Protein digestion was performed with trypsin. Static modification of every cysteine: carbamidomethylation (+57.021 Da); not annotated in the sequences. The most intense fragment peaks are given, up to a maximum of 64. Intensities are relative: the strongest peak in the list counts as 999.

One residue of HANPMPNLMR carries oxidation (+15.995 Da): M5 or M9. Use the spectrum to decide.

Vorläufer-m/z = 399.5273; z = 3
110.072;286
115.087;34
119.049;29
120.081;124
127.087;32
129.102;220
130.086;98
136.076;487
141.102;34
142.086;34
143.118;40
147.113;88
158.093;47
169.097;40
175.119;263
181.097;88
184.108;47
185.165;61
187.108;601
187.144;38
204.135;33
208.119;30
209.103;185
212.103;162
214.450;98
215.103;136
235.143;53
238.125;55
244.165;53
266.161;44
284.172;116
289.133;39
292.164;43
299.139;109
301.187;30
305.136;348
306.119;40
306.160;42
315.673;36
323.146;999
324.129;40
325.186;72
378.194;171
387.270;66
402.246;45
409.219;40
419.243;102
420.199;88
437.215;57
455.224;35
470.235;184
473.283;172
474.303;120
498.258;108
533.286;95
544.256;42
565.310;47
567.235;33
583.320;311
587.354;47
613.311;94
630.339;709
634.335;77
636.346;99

It is M5, and not M9, that fits y3 at 419.243, y4 at 533.286 and y5 at 630.339. The location is M5: HANPM(+15.99)PNLMR.

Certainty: 0.99
What each peak is: {"323.146": "b3", "630.339": "y5", "305.136": "b3-18", "110.072": "imm H", "175.119": "y1", "209.103": "b2", "378.194": "precursor-64(3+)", "212.103": "internal-NP", "419.243": "y3", "533.286": "y4", "613.311": "y5-17", "420.199": "b4", "325.186": "internal-PNL", "184.108": "internal-NP-28", "158.093": "y1-17", "306.160": "y2", "306.119": "b3-17", "289.133": "y2-17", "315.673": "y5(2+)", "567.235": "b5"}